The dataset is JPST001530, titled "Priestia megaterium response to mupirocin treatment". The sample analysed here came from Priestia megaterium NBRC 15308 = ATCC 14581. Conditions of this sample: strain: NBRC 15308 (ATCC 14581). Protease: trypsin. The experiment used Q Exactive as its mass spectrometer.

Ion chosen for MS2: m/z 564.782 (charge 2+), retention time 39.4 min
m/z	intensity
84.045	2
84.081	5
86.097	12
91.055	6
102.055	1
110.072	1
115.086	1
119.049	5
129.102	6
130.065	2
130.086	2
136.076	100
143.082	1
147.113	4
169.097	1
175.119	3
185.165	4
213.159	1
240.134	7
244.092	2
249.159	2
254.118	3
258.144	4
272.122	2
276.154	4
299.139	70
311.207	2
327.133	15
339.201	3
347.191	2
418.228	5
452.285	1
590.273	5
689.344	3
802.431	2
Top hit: YYLVGDAAEK
ID confidence: 99%
PTMs: none | Bonds covered: 7 of 9 | Observed mass: 1127.549 Da | Order taken from the database: G5-D6
Interpreted peaks:
84.045	2	E-H2O immonium
84.081	5	K-NH3 immonium
86.097	12	L/I immonium
91.055	6	?
102.055	1	E immonium
110.072	1	?
115.086	1	internal AA-CO
119.049	5	?
129.102	6	y1-H2O
130.065	2	?
130.086	2	y1-NH3
136.076	100	Y immonium
143.082	1	internal AA
147.113	4	y1
169.097	1	?
175.119	3	?
185.165	4	internal LV-CO
213.159	1	internal LV
240.134	7	?
244.092	2	internal GDA
249.159	2	?
254.118	3	?
258.144	4	y2-H2O
272.122	2	internal VGD
276.154	4	y2
299.139	70	a2
311.207	2	?
327.133	15	b2
339.201	3	?
347.191	2	y3
418.228	5	y4
452.285	1	?
590.273	5	y6
689.344	3	y7
802.431	2	y8